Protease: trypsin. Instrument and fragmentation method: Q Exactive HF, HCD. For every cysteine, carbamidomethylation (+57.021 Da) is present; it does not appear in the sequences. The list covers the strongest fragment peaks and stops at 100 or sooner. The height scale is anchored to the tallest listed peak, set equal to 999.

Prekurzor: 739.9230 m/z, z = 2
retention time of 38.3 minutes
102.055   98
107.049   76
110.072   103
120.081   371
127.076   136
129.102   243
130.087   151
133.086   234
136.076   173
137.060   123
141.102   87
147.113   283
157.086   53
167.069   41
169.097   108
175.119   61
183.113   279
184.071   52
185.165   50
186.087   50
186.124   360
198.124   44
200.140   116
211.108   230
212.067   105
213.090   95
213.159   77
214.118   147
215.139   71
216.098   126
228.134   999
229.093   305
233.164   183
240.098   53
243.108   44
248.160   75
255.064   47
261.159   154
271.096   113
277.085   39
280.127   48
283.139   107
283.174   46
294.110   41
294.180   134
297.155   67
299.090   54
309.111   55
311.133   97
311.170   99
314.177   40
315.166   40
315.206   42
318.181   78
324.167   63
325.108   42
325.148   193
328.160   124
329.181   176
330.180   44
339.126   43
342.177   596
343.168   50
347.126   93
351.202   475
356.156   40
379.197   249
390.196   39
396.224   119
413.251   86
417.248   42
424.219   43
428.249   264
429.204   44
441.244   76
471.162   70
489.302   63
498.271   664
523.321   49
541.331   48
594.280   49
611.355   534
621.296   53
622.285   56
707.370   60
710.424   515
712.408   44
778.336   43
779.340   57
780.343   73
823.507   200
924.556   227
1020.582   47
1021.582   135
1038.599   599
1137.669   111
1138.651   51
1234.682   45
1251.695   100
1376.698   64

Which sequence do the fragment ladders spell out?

Precursor (2+) at m/z 739.9230: neutral mass 1477.831 Da.

y series, C-terminal end first, starting from the mass of water plus a proton (19.018):
y1 147.113: +128.095 = K
y2 294.180: +147.067 = F
y3 351.202: +57.022 = G
y4 498.271: +147.069 = F
y5 611.355: +113.084 = L/I
y6 710.424: +99.069 = V
y7 823.507: +113.083 = L/I
y8 924.556: +101.049 = T
y9 1038.599: +114.043 = N
y10 1137.669: +99.070 = V
Final y -> MH+: 341.17 = a gap, left open

In the b series, reading runs from the N-terminus and begins at a proton (1.007):
b2 228.134: +227.127 = a gap, perhaps A + R, or L/I + N, or Q + V
b3 342.177: +114.043 = N
b4 441.244: +99.067 = V

That gives (227.127 Da)NVNTLVLFGFK; these steps do not settle the rest. Leu and Ile weigh the same, so both are written L.

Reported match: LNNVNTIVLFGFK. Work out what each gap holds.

LN accounts for the 227.127 gap (calc. 227.127).
Peptide mass: 1477.829 Da (calculated).

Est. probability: 0.99
Interpreted peaks: 147.113 is y(1) | 294.180 is y(2) | 351.202 is y(3) | 498.271 is y(4) | 611.355 is y(5) | 710.424 is y(6) | 823.507 is y(7) | 924.556 is y(8) | 1038.599 is y(9) | 1137.669 is y(10) | 228.134 is b(2) | 342.177 is b(3) | 441.244 is b(4) | 129.102 is y(1)-H2O | 130.087 is y(1)-NH3 | 1020.582 is y(9)-H2O | 1234.682 is y(11)-NH3 | 211.108 is b(2)-NH3 | 324.167 is b(3)-H2O | 325.148 is b(3)-NH3 | 424.219 is b(4)-NH3 | 200.140 is a(2) | 413.251 is a(4) | 185.165 is int IV-CO | 186.124 is int NV-CO | 213.159 is int IV | 214.118 is int NV | 215.139 is int TI | 216.098 is int NT | 229.093 is int NN | 233.164 is int LF-CO | 261.159 is int LF | 297.155 is int VNT-H2O | 311.170 is int NTI-H2O | 315.166 is int VNT | 318.181 is int LFG | 328.160 is int NNV | 329.181 is int NTI | 417.248 is int VLFG | 428.249 is int VNTI | 120.081 is F immonium